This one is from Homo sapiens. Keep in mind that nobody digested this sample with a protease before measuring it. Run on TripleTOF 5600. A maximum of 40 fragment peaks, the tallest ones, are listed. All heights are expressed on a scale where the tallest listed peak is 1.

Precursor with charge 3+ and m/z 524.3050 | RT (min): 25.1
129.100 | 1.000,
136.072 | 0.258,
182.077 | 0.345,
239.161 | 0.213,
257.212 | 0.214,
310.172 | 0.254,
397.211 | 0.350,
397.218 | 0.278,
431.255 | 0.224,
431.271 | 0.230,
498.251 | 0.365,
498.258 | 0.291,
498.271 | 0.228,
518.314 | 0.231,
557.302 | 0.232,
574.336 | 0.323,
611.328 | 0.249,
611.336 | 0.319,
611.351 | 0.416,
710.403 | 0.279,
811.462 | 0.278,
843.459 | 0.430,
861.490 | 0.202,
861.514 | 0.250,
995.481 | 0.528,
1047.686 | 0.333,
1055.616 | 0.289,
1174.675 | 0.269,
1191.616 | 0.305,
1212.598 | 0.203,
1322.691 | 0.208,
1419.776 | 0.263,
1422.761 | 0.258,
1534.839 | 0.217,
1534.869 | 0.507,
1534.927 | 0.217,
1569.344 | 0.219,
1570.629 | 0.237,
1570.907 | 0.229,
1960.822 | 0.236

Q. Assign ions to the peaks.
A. 182.077 y1, 310.172 y2, 397.211 y3, 397.218 y7-H2O²⁺, 431.255 b8²⁺, 498.258 y4, 518.314 precursor-H2O³⁺, 557.302 b5-NH3, 574.336 b5, 611.336 y5, 710.403 y6, 811.462 y7, 843.459 b8-H2O, 861.490 b8, 1055.616 b10-H2O, 1174.675 b11, 1570.907 precursor

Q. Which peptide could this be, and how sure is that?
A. KFLANVSTVLTSKY (confidence 0.99)